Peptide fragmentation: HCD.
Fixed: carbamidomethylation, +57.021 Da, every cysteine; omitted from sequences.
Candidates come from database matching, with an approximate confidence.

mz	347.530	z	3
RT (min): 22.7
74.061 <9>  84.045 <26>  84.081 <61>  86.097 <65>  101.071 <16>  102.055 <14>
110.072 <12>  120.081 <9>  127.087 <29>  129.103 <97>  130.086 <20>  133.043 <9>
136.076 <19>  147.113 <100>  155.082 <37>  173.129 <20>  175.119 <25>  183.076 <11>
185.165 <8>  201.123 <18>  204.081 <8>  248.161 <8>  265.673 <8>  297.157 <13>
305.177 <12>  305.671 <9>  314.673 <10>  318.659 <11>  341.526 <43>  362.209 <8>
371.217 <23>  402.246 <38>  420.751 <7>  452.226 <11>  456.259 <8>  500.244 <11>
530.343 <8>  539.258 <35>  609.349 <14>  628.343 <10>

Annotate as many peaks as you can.
m/z 74.061: y1^2
m/z 84.045: imm. E-18
m/z 84.081: imm. K-17
m/z 86.097: imm. L/I
m/z 102.055: a1
m/z 110.072: imm. H
m/z 129.103: y1-18
m/z 130.086: y1-17
m/z 147.113: y1
m/z 183.076: b2-18
m/z 248.161: y2
m/z 305.671: y5-18^2
m/z 314.673: y5^2
m/z 341.526: parent-18^3
m/z 362.209: y6-18^2
m/z 371.217: y6^2
m/z 420.751: y7^2
m/z 500.244: y4
m/z 628.343: y5

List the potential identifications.
1. EAVLKDHTK	confident

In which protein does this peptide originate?
Mediator of DNA damage checkpoint protein 1 (MDC1, Q14676), residues 468 to 476.

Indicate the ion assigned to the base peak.
The ion observed at m/z 147.113 is y1. It represents the last residue (K), charge 1+.

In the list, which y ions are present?
y1, y2, y4, y5, y6 and y7.